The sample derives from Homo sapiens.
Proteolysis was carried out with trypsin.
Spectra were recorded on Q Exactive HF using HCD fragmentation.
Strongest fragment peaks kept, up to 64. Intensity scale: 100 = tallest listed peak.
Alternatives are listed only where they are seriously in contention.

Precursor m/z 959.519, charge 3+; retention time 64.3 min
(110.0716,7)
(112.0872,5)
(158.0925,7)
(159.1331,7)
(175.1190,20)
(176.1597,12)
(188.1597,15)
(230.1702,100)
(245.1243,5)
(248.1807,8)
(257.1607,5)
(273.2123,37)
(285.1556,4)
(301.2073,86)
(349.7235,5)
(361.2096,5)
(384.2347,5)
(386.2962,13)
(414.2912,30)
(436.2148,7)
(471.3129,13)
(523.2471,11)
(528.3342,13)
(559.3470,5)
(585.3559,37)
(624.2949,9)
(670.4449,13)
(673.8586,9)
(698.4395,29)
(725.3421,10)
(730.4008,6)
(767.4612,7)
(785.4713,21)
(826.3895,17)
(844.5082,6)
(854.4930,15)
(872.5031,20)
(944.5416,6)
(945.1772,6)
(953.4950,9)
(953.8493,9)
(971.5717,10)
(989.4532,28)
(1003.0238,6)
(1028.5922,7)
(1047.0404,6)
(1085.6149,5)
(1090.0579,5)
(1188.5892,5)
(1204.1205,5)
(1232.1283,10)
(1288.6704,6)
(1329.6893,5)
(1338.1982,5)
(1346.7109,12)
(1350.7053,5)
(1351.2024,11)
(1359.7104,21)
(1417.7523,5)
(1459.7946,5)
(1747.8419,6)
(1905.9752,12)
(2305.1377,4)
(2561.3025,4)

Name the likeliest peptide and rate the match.
[TMT6plex]-AIGGGLSSVGGGSSTIK[TMT6plex]YTTTSSSSR
Confidence in the match: 0.99

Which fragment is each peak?
y1: 175.1190
y4: 436.2148
y5: 523.2471
y6: 624.2949
y7: 725.3421
y8: 826.3895
y9: 989.4532
y10: 1346.7109
y10^2: 673.8586
y11: 1459.7946
y11^2: 730.4008
y17: 1905.9752
y17^2: 953.4950
y18^2: 1003.0238
y20^2: 1090.0579
y24^2: 1232.1283
y25^2: 1288.6704
b1: 301.2073
b2: 414.2912
b3: 471.3129
b4: 528.3342
b5: 585.3559
b6: 698.4395
b7: 785.4713
b8: 872.5031
b9: 971.5717
b10: 1028.5922
b11: 1085.6149
b15: 1417.7523
b17^2: 944.5416
y1-NH3: 158.0925
y2-NH3: 245.1243
y10-NH3: 1329.6893
b7-H2O: 767.4612
b8-H2O: 854.4930
a1: 273.2123
a2: 386.2962
a6: 670.4449
a8: 844.5082
p-NH3^3: 953.8493
int. IGGG: 285.1556
R-NH3 immonium: 112.0872
intact tag: 230.1702

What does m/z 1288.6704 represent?
That peak, m/z 1288.6704, is y25^2: the last 25 residues (IGGGLSSVGGGSSTIKYTTTSSSSR), charge 2+.

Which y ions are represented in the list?
y1, y4, y5, y6, y7, y8, y9, y10, y11, y17, y18, y20, y24 and y25.

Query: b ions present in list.
b1, b2, b3, b4, b5, b6, b7, b8, b9, b10, b11, b15 and b17.

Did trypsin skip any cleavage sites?
1 (after K17).